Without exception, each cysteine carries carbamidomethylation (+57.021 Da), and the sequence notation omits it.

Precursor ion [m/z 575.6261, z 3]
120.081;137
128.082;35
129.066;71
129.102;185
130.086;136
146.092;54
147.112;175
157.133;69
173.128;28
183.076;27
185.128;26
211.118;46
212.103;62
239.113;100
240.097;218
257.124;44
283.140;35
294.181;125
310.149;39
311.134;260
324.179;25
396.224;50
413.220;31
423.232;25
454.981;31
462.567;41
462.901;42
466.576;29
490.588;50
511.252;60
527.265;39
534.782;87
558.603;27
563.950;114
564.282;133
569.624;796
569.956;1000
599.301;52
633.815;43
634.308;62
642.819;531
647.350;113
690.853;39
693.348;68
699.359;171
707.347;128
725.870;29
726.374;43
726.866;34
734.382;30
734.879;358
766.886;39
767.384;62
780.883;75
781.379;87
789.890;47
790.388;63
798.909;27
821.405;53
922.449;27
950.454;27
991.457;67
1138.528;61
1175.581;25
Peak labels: {"120.081": "imm(F)", "129.102": "y1-H2O", "130.086": "y1-NH3", "147.112": "y1", "157.133": "AI-CO internal", "185.128": "AI internal", "239.113": "b2-H2O", "240.097": "b2-NH3", "257.124": "b2", "294.181": "y2", "310.149": "b3-H2O", "311.134": "b3-NH3", "413.220": "y7^2+", "423.232": "b4-H2O", "466.576": "y12^3+", "511.252": "b5-NH3", "534.782": "y9^2+", "569.624": "precursor-H2O^3+", "569.956": "precursor-NH3^3+", "599.301": "y10^2+", "633.815": "b12-H2O^2+", "634.308": "b12-NH3^2+", "642.819": "b12^2+", "690.853": "y12-NH3^2+", "699.359": "y12^2+", "707.347": "b13-H2O^2+", "725.870": "y13-H2O^2+", "726.374": "y13-H2O^2+ M+1", "734.879": "y13^2+", "780.883": "b14-H2O^2+", "781.379": "b14-NH3^2+", "789.890": "b14^2+", "790.388": "y14-NH3^2+", "798.909": "y14^2+", "922.449": "y8-H2O"}
First choice: QQAISEKDRGNGFFK - high
Calculated monoisotopic mass: 1723.8642 Da
Precursor error: -4.5 ppm
Explained intensity: 78%
Source protein: RNA polymerase II-associated protein 3 (RPAP3, Q9H6T3)
Residues: 280-294
Residues the ladder does not order: I4-S5, K7-D8, R9-G12

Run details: Organism of origin: Homo sapiens. The peptides result from digestion with trypsin. Fragmentation | HCD.